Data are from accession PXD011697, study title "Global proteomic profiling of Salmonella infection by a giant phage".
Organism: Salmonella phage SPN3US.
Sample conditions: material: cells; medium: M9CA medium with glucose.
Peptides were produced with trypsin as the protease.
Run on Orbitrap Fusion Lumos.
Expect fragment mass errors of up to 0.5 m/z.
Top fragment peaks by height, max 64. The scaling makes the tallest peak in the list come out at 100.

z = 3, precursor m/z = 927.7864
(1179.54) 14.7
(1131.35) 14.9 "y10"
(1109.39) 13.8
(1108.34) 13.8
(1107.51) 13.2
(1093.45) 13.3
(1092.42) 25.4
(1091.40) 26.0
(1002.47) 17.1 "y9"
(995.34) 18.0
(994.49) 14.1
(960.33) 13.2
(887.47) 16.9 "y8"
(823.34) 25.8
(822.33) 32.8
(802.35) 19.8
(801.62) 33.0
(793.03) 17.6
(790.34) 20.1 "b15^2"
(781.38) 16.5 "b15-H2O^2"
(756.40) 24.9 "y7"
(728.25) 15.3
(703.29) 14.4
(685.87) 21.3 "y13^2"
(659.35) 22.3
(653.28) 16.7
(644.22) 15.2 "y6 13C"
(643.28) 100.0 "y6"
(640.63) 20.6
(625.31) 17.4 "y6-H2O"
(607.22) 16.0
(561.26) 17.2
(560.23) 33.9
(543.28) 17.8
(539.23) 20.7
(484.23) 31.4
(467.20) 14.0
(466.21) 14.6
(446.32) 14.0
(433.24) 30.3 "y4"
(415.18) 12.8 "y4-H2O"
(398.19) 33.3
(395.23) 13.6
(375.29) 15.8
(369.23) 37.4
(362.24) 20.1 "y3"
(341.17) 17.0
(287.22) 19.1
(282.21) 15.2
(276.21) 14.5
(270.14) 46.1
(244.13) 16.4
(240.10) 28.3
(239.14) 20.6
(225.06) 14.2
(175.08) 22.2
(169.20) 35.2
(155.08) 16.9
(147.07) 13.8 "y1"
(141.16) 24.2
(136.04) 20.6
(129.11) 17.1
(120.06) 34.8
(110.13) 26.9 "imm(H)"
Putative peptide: EC[Carbamidomethyl]GLTLHDGEVSLPAAEDMLPIASQK (confidence 90%)
Chemical formula: C118H193N31O42S2; Error: +0.5 ppm; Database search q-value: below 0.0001; Residues the ladder does not order: E1-L13, P14-A15, P21-I22, S24-Q25